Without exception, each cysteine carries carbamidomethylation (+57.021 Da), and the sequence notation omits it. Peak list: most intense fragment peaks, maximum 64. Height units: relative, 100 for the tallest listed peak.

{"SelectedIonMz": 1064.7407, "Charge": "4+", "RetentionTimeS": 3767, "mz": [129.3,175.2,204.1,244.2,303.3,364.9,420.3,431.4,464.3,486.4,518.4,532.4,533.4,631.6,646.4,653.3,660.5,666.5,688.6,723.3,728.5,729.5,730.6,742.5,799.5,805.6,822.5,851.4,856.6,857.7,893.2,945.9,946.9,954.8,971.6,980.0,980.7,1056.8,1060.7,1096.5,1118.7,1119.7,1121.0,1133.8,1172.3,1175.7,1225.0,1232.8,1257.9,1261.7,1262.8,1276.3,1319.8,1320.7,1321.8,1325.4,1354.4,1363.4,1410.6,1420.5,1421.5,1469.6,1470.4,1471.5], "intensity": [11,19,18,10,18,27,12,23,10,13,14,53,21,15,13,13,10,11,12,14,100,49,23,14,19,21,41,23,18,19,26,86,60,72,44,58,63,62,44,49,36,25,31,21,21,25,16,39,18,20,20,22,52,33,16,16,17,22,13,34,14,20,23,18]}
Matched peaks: 175.2 is y1; 303.3 is y2; 364.9 is b6^2 or y6^2; 431.4 is y3; 486.4 is b4; 518.4 is b8^2; 532.4 is y4; 533.4 is y4 M+1; 631.6 is b10^2 or y5; 688.6 is b12^2; 728.5 is y6 or b6; 805.6 is b14^2; 856.6 is y7; 954.8 is y17^2; 971.6 is y8; 980.0 is b28^3; 1060.7 is prec-H2O^4; 1118.7 is y9; 1119.7 is y9 M+1; 1232.8 is y10; 1257.9 is y35^3; 1261.7 is b10; 1262.8 is b10 M+1; 1319.8 is y11; 1320.7 is y11 M+1; 1469.6 is b28^2 or y28^2
First choice: KNQDNQFCLLGGFSVSGHGTSNNSSSNVSNFDQPVTQQR
Probability correct: 99%
Mods: only the fixed ones | Formula: C176H271N57O65S | Intensity explained: 46% | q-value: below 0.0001

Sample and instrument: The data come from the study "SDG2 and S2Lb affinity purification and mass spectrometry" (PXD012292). The sample was taken from Arabidopsis thaliana. Proteins were cut into peptides with trypsin. Analysis was carried out on Orbitrap Fusion. Low-resolution MS/MS; allow 0.5 m/z on fragment masses.